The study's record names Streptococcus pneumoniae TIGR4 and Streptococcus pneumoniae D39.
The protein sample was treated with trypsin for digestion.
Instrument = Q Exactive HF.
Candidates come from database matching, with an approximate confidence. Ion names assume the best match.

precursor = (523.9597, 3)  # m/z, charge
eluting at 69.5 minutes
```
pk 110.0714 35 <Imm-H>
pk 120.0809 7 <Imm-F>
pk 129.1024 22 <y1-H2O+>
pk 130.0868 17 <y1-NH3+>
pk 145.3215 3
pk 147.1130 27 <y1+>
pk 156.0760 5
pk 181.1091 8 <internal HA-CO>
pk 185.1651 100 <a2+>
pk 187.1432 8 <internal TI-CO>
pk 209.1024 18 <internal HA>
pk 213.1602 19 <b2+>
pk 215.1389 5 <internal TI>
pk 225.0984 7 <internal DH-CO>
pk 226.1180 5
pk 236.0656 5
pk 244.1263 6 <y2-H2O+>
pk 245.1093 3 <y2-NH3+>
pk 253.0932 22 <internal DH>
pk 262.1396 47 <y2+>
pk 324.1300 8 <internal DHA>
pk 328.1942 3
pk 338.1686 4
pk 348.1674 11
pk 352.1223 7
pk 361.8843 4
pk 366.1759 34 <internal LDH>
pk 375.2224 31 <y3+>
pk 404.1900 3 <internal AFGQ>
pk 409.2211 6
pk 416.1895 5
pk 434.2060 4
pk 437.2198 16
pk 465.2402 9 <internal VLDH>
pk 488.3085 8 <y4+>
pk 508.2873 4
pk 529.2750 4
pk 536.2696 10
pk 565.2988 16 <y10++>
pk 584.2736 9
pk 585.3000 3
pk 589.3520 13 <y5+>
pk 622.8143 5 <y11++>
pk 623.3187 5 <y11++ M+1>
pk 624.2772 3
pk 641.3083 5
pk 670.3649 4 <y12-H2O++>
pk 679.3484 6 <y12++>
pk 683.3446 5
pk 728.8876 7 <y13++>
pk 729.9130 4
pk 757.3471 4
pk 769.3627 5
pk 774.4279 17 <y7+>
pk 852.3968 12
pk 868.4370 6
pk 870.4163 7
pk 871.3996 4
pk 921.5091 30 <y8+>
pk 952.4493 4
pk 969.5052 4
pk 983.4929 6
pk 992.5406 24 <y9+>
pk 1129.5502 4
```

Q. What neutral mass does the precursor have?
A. By the relation M = (m/z − 1.00728) × 3, M is 1568.857 Da.

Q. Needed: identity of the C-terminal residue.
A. K, lysine.

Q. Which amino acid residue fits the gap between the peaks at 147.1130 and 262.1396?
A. gap=115.0266; residue=aspartate (D); residue mass=115.0269

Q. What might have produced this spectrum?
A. IVLDHAFGQTILDK (0.99)

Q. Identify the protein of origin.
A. Iron-compound ABC transporter, iron compound-binding protein (SPD_0915, A0A0H2ZRN8, Streptococcus pneumoniae), residues 40 to 53.

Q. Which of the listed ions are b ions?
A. b2.